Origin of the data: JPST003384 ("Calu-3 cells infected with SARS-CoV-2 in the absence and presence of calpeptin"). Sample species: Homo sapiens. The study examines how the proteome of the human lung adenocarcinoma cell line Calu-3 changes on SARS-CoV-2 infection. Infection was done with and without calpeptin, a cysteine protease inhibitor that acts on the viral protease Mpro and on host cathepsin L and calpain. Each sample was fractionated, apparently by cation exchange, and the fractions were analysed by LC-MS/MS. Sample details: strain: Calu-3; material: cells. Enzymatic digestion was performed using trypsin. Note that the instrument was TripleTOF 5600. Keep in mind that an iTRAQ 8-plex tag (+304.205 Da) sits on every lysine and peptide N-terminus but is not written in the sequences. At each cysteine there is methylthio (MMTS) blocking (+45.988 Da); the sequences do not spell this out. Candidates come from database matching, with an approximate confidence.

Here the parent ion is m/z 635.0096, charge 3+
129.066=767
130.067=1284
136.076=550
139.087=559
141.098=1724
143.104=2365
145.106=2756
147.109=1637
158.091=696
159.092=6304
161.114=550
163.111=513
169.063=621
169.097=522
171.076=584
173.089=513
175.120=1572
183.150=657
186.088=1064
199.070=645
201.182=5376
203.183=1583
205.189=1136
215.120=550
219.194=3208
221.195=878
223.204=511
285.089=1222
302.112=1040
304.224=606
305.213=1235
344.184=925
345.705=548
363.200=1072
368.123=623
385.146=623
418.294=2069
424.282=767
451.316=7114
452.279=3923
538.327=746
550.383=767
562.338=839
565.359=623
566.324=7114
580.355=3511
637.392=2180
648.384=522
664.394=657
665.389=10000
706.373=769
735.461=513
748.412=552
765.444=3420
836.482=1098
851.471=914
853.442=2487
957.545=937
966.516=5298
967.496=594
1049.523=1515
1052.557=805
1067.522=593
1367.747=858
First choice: FNVWDTAGQEK
Chance of being right: 99%
Next best: none
Modified residues: only the fixed ones
Cleavages seen: 9 of 10
Organism: Homo sapiens
Neutral mass: 1902.007 Da
Order not fixed by the main ion series: G8-Q9
Peak identities:
129.066=767 int AG
130.067=1284 ?
136.076=550 ?
139.087=559 ?
141.098=1724 ?
143.104=2365 ?
145.106=2756 ?
147.109=1637 ?
158.091=696 int GQ-CO
159.092=6304 immonium W
161.114=550 ?
163.111=513 ?
169.063=621 ?
169.097=522 ?
171.076=584 ?
173.089=513 ?
175.120=1572 ?
183.150=657 ?
186.088=1064 int GQ
199.070=645 ?
201.182=5376 ?
203.183=1583 ?
205.189=1136 ?
215.120=550 ?
219.194=3208 ?
221.195=878 ?
223.204=511 ?
285.089=1222 ?
302.112=1040 int WD
304.224=606 ?
305.213=1235 intact tag
344.184=925 ?
345.705=548 y3-H2O++
363.200=1072 ?
368.123=623 ?
385.146=623 ?
418.294=2069 ?
424.282=767 a1
451.316=7114 y1
452.279=3923 b1
538.327=746 a2
550.383=767 ?
562.338=839 ?
565.359=623 ?
566.324=7114 b2
580.355=3511 y2
637.392=2180 a3
648.384=522 ?
664.394=657 ?
665.389=10000 b3
706.373=769 ?
735.461=513 ?
748.412=552 y4-NH3
765.444=3420 y4
836.482=1098 y5
851.471=914 b4
853.442=2487 ?
957.545=937 ?
966.516=5298 b5
967.496=594 ?
1049.523=1515 b6-H2O
1052.557=805 y7
1067.522=593 ?
1367.747=858 ?